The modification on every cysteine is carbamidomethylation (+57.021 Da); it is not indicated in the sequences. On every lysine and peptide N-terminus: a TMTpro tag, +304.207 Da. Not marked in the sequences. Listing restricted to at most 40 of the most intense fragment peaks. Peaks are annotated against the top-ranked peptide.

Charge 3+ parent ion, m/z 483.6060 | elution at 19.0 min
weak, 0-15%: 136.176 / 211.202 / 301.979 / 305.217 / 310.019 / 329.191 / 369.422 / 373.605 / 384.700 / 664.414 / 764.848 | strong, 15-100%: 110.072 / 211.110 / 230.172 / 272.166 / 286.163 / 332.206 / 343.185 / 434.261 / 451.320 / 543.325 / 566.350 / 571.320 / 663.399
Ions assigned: y1+ +K at 451.320, y2+ +D at 566.350, y3+ +P at 663.399, y3++ at 332.206, b1+ +E at 434.261, b2+ +H at 571.320, b2++ at 286.163, b3++ +N at 343.185, b4-H2O++ at 384.700, a2+ at 543.325, Imm-H at 110.072, cleaved tag at 305.217
Candidates, best first:
1) EHNTPDK | confident
Modified residues: only the fixed ones
Chemical formula: C50[13C]14H103N13[15N]4O20
Theoretical neutral mass: 1447.7916 Da
Mass error: +3.1 ppm
Bond coverage: 6 of 6
Species: Mus musculus
Observed mass: 1447.796 Da
Stretches of unproven order: none

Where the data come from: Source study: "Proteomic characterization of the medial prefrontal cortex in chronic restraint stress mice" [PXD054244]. Sample: Mus musculus. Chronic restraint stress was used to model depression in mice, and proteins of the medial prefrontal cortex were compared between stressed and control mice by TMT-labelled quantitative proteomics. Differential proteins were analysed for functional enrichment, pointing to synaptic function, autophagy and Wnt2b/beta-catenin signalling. Experimental condition: material: medial prefrontal cortex. The protease here was trypsin. The instrument in this experiment was Orbitrap Fusion Lumos.